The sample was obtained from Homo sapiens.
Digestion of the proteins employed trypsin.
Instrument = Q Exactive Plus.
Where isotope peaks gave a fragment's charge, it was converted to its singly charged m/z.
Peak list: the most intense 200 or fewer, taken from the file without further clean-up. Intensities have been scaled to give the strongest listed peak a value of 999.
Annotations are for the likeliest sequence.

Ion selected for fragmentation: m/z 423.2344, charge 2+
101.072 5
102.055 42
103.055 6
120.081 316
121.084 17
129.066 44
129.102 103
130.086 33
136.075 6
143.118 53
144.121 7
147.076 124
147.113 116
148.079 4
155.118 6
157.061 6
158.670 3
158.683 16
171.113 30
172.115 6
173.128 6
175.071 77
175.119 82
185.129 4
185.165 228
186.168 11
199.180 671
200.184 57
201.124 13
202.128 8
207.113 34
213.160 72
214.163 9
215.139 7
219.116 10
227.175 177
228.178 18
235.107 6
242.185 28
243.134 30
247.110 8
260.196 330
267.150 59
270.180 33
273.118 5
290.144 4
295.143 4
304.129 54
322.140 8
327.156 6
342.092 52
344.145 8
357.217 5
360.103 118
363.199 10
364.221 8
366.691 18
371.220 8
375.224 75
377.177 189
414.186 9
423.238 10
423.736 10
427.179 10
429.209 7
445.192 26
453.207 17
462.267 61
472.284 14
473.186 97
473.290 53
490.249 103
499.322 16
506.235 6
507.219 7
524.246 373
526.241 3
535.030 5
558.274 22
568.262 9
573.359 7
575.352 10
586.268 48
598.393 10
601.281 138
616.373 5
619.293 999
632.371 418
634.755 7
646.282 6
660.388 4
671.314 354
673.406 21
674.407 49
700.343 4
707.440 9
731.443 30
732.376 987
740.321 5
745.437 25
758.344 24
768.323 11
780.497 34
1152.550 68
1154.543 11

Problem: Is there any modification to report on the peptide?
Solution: No, none to report.

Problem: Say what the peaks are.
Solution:
- 147.11: y1 +K
- 260.20: y2 +L
- 375.22: y3 +D
- 490.25: y4 +D
- 619.29: y5 +E
- 732.38: y6 +L
- 366.69: y6++
- 227.18: b2 +IL
- 586.27: b5 +EDD
- 129.10: y1-H2O
- 130.09: y1-NH3
- 242.19: y2-H2O
- 601.28: y5-H2O
- 568.26: b5-H2O
- 199.18: a2
- 558.27: a5
- 215.14: int LE-CO
- 243.13: int LE
- 342.09: int EDD-H2O
- 344.15: int DDL
- 360.10: int EDD
- 473.19: int LEDD
- 102.06: immonium E
- 200.18: a2 isotope
- 228.18: b2 isotope

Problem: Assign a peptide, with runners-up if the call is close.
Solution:
  ILEDDLK [0.99]

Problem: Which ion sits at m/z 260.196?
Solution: The identity of the m/z 260.196 peak is y2: the last 2 residues (LK), charge 1+.

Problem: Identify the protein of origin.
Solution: ATP-binding cassette sub-family E member 1 (ABCE1, P61221), residues 159 to 165.

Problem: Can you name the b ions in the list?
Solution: b2 and b5.

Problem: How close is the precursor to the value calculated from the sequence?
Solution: The calculated m/z equals 423.2344; accordingly, the error equals +0.1 ppm.